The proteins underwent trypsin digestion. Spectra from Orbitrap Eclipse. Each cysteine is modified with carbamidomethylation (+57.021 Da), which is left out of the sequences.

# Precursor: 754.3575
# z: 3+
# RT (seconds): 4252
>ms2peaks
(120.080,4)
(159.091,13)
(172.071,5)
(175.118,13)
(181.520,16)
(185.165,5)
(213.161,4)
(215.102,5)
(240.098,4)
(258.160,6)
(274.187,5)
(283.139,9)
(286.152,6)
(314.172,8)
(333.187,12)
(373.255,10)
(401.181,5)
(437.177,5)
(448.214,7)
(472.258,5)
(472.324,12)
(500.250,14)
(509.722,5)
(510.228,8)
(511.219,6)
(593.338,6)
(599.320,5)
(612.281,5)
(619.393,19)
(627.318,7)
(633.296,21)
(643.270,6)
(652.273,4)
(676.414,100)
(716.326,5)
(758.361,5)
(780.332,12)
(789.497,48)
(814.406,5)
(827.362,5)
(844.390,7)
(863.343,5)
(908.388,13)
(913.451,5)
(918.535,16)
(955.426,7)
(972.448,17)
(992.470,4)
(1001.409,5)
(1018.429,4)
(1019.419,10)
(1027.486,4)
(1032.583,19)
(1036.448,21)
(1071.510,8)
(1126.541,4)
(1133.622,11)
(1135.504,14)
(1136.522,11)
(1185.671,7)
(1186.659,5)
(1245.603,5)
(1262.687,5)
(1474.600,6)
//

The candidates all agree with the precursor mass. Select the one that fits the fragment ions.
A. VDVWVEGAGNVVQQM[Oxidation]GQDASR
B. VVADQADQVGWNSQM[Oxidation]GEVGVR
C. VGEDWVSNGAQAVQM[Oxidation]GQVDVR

A = VDVWVEGAGNVVQQM[Oxidation]GQDASR. b and y ions that find a matching peak: 15 for A, 2 for B and 2 for C.

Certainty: confident
Labelled peaks: [(159.09, "imm. W"), (175.12, "y1+"), (215.10, "b2+"), (314.17, "b3+"), (333.19, "y3+"), (401.18, "internal-DVW"), (448.21, "y4+"), (472.26, "a4+"), (500.25, "b4+"), (509.72, "y9-H2O++"), (599.32, "b5+"), (633.30, "y6+"), (758.36, "y15-H2O++"), (780.33, "y7+"), (844.39, "y8-CH4SO+"), (908.39, "y8+"), (913.45, "b9+"), (972.45, "y9-CH4SO+"), (1018.43, "y9-H2O+"), (1019.42, "y9-NH3+"), (1027.49, "b10+"), (1036.45, "y9+"), (1071.51, "y10-CH4SO+"), (1126.54, "b11+"), (1135.50, "y10+")]
Further peaks fit a co-eluting peptide: GNPANSASSGGTETNEIGFVVVR [z=3] - b2+ 172.07, y2+ 274.19, y3+ 373.26, y4+ 472.32, y5+ 619.39, y6+ 676.41, y7+ 789.50, y8+ 918.54, y9+ 1032.58, y10+ 1133.62, b16+ 1474.60